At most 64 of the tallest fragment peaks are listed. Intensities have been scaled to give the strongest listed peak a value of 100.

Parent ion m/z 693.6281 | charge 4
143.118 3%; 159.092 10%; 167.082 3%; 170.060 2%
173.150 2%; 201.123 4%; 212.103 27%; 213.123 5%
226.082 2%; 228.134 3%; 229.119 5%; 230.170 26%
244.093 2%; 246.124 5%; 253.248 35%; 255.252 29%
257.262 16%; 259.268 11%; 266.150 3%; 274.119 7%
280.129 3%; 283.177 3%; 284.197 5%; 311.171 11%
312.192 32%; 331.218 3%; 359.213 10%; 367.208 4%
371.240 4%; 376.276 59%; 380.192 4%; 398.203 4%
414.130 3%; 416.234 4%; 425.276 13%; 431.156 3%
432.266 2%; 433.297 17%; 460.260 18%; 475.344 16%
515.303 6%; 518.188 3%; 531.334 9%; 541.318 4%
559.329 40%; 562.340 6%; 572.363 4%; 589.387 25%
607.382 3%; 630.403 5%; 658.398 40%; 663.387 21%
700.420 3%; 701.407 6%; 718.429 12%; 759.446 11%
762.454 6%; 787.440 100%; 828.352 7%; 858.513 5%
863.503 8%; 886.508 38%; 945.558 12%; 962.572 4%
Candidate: (+229.16)-ETVVEVPNVSWEDIGGLENVK(+229.16), 99%
Modified residues: a TMT 6/10/11-plex tag on the N-terminus and a TMT 6/10/11-plex tag on K21
Chemical formula: C118[13C]8H201N27[15N]2O40
Calculated mass: 2770.4795 Da
Mass error: +1.4 ppm
Intensity explained: 67%
Bond coverage: 11 of 20
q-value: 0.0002
From protein: AAA ATPase cdc48 (KIW84_057755, A0A9D5ALG7)
Residues: 137-157
Organism: Pisum sativum
Neutral mass: 2770.483 Da
Annotated peaks:
159.09: imm. W
201.12: internal TV
212.10: internal PN
226.08: internal EN-H2O
228.13: internal IGG
229.12: internal VE
230.17: intact tag
244.09: internal EN
246.12: internal SW-CO
274.12: internal SW
311.17: internal VPN
331.22: a1
359.21: b1
376.28: y1
398.20: internal PNVS
431.16: internal WED
432.27: a2
460.26: b2
475.34: y2
518.19: internal SWED
531.33: a3
541.32: b3-H2O
559.33: b3
572.36: y3-NH3
589.39: y3
630.40: a4
658.40: b4
700.42: y4-H2O
701.41: y4-NH3
718.43: y4
759.45: a5
787.44: b5
858.51: a6
886.51: b6
945.56: y7

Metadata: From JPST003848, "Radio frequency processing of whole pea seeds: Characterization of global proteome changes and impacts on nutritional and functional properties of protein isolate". Sample species: Lathyrus oleraceus subsp. oleraceus. Experimental condition: material: seed protein isolate. The protease here was trypsin. Acquisition was done on Q Exactive.